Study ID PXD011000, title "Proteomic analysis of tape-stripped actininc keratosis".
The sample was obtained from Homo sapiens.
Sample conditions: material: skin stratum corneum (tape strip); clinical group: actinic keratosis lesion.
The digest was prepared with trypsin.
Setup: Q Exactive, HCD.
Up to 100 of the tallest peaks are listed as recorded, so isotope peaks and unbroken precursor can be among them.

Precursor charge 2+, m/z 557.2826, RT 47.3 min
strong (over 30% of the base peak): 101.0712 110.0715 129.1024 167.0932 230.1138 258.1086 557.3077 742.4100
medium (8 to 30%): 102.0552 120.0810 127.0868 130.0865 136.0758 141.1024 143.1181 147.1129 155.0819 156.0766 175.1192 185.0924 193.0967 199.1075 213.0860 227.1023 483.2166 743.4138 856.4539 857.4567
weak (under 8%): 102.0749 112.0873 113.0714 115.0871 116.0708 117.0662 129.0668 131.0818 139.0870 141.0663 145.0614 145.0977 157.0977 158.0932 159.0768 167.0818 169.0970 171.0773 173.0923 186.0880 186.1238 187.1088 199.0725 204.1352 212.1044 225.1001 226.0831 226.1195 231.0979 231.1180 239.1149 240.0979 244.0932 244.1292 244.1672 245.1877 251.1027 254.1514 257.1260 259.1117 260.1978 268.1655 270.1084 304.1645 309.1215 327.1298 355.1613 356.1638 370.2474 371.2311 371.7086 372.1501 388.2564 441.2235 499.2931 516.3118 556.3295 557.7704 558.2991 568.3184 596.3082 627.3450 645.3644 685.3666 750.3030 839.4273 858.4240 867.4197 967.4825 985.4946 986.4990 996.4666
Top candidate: [+57.0215]-AENPEQQLK
Chance of being right: 80%
Neutral mass: 1112.551 Da
Explained peaks: 101.0712 [a1], 230.1138 [a2], 742.4100 [y6], 129.1024 [y1-18], 258.1086 [b2], 856.4539 [y7], 147.1129 [y1], 102.0552 [imm E], 743.4138 [y6 13C], 130.0865 [y1-17], 857.4567 [y7 13C], 199.1075 [int. PE-28], 227.1023 [int. PE], 483.2166 [int. PEQQ], 372.1501 [b3], 240.0979 [b2-18], 355.1613 [int. PEQ], 516.3118 [y4], 371.7086 [y6(2+)], 129.0668 [b1], 388.2564 [y3], 839.4273 [y7-17], 226.0831 [int. EN-18], 212.1044 [int. NP], 596.3082 [int. PEQQL], 260.1978 [y2], 985.4946 [y8], 499.2931 [y4-17], 645.3644 [y5], 231.1180 [a2 13C], 244.0932 [int. EN], 257.1260 [int. QQ], 371.2311 [y3-17], 102.0749 [a1 13C], 627.3450 [y5-18], 356.1638 [int. PEQ 13C], 259.1117 [b2 13C], 986.4990 [y8 13C], 370.2474 [y3-18], 967.4825 [y8-18]